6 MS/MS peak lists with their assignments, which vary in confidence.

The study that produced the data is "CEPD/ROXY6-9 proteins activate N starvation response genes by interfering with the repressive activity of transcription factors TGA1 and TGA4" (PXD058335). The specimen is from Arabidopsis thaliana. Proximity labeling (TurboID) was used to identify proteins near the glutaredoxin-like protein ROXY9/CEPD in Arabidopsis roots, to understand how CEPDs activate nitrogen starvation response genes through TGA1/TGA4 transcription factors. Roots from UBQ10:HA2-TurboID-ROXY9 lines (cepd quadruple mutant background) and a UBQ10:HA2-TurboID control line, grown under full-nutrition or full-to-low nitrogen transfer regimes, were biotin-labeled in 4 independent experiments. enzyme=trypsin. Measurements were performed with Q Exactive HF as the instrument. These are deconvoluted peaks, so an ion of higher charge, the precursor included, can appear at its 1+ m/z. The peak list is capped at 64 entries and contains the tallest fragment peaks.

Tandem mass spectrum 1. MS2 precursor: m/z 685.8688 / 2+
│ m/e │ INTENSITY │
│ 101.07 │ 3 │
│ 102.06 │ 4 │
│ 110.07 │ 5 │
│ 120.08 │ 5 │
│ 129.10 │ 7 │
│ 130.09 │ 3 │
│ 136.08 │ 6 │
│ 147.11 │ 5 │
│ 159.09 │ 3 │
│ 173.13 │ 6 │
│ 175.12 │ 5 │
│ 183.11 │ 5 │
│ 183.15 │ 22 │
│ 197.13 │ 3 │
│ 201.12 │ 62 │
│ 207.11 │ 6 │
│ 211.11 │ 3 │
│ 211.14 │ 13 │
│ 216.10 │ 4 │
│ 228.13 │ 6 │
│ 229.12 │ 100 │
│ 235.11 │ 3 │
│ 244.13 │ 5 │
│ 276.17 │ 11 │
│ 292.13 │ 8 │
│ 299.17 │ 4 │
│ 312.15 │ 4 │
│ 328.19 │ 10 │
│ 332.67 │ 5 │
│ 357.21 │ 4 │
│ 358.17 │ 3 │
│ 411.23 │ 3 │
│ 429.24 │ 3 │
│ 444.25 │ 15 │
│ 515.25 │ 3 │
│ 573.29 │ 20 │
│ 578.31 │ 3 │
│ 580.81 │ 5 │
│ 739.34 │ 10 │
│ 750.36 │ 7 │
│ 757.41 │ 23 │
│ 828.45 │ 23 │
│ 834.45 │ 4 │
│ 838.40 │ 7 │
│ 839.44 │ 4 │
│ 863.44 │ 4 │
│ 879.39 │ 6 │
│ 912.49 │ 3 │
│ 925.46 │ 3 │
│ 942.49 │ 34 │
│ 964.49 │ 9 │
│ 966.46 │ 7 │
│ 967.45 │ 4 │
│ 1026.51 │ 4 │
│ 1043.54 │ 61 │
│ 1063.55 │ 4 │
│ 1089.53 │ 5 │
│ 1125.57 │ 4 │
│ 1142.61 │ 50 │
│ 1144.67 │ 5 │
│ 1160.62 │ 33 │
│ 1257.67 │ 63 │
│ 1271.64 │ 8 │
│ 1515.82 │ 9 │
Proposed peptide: VEVTNAAIESLD(-h2o)K
Match probability: 90%
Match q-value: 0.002 | Order taken from the database: A7-I8
Peak annotations: 229.12 b2 | 201.12 a2 | 1043.54 y10 | 1142.61 y11 | 942.49 y9 | 757.41 y7 | 828.45 y8 | 573.29 y5 | 444.25 y4 | 328.19 b3 | 1271.64 y12 | 129.10 y1-H2O | 244.13 y2 | 147.11 y1 | 357.21 y3 | 102.06 imm E | 216.10 internal TN | 1026.51 y10-NH3 | 429.24 b4 | 130.09 y1-NH3 | 925.46 y9-NH3 | 358.17 internal TNAA | 211.11 b2-H2O | 411.23 b4-H2O

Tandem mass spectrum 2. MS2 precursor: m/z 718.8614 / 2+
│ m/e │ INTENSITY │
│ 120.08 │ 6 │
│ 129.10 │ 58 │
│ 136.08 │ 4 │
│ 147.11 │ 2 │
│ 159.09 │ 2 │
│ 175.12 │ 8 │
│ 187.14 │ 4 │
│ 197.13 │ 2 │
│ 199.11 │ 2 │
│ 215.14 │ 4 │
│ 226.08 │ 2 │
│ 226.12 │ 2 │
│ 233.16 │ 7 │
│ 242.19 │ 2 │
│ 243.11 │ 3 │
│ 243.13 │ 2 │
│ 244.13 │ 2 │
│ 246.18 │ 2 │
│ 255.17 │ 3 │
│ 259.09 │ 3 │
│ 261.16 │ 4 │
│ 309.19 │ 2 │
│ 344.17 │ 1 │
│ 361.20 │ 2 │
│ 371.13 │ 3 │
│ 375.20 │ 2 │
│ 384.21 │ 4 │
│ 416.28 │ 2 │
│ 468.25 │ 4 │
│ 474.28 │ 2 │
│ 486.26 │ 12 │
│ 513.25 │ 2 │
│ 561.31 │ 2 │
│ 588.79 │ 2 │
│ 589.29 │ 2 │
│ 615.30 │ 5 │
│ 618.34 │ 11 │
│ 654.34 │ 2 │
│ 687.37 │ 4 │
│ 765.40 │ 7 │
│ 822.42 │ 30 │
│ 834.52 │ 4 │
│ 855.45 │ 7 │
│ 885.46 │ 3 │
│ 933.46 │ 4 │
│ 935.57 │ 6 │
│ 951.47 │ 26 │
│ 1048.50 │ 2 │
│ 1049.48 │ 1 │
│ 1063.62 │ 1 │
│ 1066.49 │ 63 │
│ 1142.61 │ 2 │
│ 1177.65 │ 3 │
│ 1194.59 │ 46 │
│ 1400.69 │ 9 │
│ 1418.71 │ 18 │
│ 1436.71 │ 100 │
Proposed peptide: (fo)-TIKDEGFGSLWR
Match probability: 75%
Other contenders: T(fo)IKDEGFGSLWR, probability 15%
Peak annotations for the leading candidate: 1436.71 p | 1066.49 y9 | 1194.59 y10 | 822.42 y7 | 951.47 y8 | 486.26 b4 | 618.34 y5 | 175.12 y1 | 765.40 y6 | 120.08 imm F | 615.30 b5 | 468.25 b4-H2O | 215.14 a2 | 933.46 y8-H2O | 654.34 y11++ | 561.31 y4 | 361.20 y2 | 243.13 b2 | 159.09 imm W | 242.19 internal IK | 589.29 y10-NH3++ | 588.79 y10-H2O++ | 244.13 internal KD | 474.28 y3 | 344.17 y2-NH3

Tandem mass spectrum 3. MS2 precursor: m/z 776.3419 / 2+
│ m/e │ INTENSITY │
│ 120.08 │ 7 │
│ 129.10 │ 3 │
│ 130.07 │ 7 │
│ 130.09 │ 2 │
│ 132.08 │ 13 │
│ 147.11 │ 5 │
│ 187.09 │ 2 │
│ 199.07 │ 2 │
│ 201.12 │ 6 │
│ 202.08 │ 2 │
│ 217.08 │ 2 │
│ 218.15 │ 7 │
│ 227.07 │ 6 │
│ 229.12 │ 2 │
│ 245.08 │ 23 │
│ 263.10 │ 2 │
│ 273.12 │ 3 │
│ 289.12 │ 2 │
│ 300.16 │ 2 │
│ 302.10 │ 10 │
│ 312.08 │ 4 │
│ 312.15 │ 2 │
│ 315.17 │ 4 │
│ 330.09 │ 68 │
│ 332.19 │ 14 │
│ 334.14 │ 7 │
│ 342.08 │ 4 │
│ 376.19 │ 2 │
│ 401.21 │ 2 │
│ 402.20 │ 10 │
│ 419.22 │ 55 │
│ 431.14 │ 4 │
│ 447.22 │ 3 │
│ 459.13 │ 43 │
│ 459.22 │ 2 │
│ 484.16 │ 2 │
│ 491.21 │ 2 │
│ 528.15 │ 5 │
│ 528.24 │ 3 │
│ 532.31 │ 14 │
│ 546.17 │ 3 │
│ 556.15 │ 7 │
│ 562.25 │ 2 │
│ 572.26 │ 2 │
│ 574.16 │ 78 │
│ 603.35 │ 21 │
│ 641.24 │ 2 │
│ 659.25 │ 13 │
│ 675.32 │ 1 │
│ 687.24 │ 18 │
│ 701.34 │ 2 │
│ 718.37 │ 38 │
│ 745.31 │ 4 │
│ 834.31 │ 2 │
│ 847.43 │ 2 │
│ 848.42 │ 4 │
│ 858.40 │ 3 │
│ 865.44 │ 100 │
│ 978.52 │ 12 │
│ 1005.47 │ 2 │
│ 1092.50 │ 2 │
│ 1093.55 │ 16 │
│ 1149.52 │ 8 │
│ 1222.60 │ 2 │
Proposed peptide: C(pyrocam)WEDIFDAISNAK
Match probability: 75%
Peak annotations: 865.44 y8 | 574.16 b4 | 330.09 b2 | 419.22 y4 | 459.13 b3 | 718.37 y7 | 245.08 internal ED | 603.35 y6 | 687.24 b5 | 1093.55 y10 | 532.31 y5 | 332.19 y3 | 659.25 a5 | 978.52 y9 | 302.10 a2 | 402.20 y4-NH3 | 120.08 imm F | 218.15 y2 | 556.15 b4-H2O | 334.14 internal FDA | 227.07 internal ED-H2O | 201.12 y2-NH3 | 147.11 y1 | 431.14 a3 | 315.17 y3-NH3 | 848.42 y8-NH3 | 312.08 b2-H2O | 546.17 a4 | 273.12 internal SNA | 129.10 y1-H2O | 447.22 internal IFDA | 130.09 y1-NH3 | 847.43 y8-H2O | 202.08 internal SN | 263.10 internal FD | 1222.60 y11 | 834.31 b6 | 491.21 internal DIFD | 701.34 y7-NH3 | 401.21 y4-H2O | 229.12 internal DI | 376.19 internal DIF | 217.08 internal ED-CO | 300.16 internal DAI

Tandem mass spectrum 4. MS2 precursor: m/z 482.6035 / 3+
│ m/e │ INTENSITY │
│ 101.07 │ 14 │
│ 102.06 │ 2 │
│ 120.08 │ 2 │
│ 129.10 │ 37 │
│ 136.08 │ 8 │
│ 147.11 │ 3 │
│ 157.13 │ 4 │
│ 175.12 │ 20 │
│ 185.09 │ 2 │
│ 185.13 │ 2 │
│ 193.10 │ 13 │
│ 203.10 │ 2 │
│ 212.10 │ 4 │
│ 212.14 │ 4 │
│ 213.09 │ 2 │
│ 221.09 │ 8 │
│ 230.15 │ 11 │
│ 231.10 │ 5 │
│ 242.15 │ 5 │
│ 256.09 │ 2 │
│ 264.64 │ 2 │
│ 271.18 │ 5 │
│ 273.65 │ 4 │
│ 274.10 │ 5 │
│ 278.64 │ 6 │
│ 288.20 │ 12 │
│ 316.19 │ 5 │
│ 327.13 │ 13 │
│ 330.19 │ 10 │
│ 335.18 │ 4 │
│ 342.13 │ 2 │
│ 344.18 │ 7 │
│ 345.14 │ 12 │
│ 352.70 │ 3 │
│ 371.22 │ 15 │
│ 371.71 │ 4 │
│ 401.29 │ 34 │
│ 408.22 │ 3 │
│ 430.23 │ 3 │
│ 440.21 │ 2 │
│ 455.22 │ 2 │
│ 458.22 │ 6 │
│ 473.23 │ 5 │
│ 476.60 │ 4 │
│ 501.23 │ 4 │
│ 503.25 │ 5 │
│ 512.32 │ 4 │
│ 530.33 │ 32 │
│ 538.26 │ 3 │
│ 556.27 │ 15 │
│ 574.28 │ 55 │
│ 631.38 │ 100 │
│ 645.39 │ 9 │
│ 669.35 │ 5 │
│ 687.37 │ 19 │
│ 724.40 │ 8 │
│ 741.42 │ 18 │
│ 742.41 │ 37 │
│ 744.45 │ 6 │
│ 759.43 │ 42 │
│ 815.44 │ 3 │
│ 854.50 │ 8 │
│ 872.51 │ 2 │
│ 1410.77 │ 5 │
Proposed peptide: TKN(deam)GTALQTELIR
Match probability: 95%
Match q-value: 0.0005 | Order taken from the database: T1-K2, N3-T5
Peak annotations: 631.38 y5 | 574.28 b6 | 759.43 y6 | 742.41 y6-NH3 | 401.29 y3 | 530.33 y4 | 175.12 y1 | 687.37 b7 | 741.42 y6-H2O | 371.22 y6-H2O++ | 556.27 b6-H2O | 101.07 imm Q | 288.20 y2 | 345.14 internal N(deam)GTA | 230.15 b2 | 854.50 y7-H2O | 344.18 b7++ | 278.64 b6-H2O++ | 242.15 internal LQ | 231.10 internal TE | 503.25 b5 | 271.18 y2-NH3 | 274.10 internal N(deam)GT | 669.35 b7-H2O | 316.19 y5++ | 512.32 y4-H2O | 335.18 b7-H2O++ | 476.60 p-H2O+++ | 371.71 y6-NH3++ | 212.14 b2-H2O | 157.13 internal AL-CO | 815.44 b8 | 408.22 b8++ | 256.09 internal N(deam)GT-H2O | 203.10 internal TE-CO | 185.13 internal AL | 102.06 imm E | 872.51 y7 | 213.09 internal TE-H2O

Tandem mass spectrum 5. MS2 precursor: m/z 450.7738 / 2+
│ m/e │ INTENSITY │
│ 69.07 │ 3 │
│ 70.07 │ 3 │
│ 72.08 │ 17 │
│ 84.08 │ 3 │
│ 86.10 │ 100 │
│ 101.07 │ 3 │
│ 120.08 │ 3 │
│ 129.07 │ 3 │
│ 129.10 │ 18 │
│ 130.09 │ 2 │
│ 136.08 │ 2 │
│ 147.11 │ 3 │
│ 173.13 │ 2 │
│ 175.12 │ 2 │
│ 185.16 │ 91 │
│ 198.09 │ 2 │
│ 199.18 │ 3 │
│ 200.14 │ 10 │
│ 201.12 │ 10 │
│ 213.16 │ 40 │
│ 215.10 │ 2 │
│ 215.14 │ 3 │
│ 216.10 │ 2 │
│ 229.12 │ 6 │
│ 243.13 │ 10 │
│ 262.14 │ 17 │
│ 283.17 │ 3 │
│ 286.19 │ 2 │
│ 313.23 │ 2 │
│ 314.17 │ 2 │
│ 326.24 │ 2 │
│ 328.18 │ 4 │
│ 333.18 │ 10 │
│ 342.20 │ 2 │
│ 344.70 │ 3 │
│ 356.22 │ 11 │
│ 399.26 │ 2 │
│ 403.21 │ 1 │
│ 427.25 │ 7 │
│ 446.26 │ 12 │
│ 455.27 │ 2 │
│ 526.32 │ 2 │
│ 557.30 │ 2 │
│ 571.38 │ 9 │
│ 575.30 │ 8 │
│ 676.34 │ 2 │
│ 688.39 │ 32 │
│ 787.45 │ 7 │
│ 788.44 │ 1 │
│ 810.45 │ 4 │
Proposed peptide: IVLELAKD
Match probability: 99%
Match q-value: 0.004 | Order taken from the database: K7-D8
Peak annotations: 86.10 imm L/I | 185.16 a2 | 213.16 b2 | 688.39 y6 | 262.14 y2 | 72.08 imm V | 446.26 y4 | 356.22 internal LEL | 243.13 internal LE | 333.18 y3 | 200.14 internal AK | 575.30 y5 | 787.45 y7 | 427.25 internal LELA | 215.14 internal LE-CO | 84.08 imm K-NH3 | 344.70 y6++ | 557.30 y5-H2O | 314.17 internal ELA | 342.20 internal VLE | 326.24 b3 | 313.23 internal LAK

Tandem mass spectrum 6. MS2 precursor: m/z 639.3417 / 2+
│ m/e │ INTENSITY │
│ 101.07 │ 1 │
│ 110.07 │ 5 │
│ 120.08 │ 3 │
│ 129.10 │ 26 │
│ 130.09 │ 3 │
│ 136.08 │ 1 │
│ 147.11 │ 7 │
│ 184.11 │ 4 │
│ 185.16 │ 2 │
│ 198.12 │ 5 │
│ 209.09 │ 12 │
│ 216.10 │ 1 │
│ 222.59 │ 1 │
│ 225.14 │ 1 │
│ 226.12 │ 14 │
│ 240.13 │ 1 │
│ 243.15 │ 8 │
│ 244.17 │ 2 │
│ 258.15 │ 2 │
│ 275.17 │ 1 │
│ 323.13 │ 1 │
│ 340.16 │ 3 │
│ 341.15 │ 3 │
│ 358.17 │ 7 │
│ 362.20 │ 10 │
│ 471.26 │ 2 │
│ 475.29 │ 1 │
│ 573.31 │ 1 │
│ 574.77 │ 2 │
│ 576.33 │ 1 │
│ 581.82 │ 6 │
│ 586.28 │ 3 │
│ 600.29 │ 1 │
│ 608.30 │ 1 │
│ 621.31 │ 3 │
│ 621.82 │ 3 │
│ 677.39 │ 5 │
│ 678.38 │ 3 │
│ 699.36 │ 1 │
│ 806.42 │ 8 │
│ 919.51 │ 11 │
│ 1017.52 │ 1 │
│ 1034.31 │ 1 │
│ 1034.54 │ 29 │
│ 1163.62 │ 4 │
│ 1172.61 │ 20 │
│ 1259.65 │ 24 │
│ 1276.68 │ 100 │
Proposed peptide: NKDLETTISQK isolated at M+1
Match probability: 99%
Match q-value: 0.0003 | Order taken from the database: none
Peak annotations: 1276.68 p | 1034.54 y9 | 129.10 y1-H2O | 226.12 b2-NH3 | 919.51 y8 | 362.20 y3 | 806.42 y7 | 243.15 b2 | 147.11 y1 | 358.17 b3 | 581.82 y10++ | 677.39 y6 | 130.09 y1-NH3 | 341.15 b3-NH3 | 340.16 b3-H2O | 258.15 y2-NH3 | 471.26 b4 | 225.14 b2-H2O | 576.33 y5 | 600.29 b5 | 573.31 y10-NH3++ | 1017.52 y9-NH3 | 475.29 y4 | 275.17 y2 | 101.07 imm Q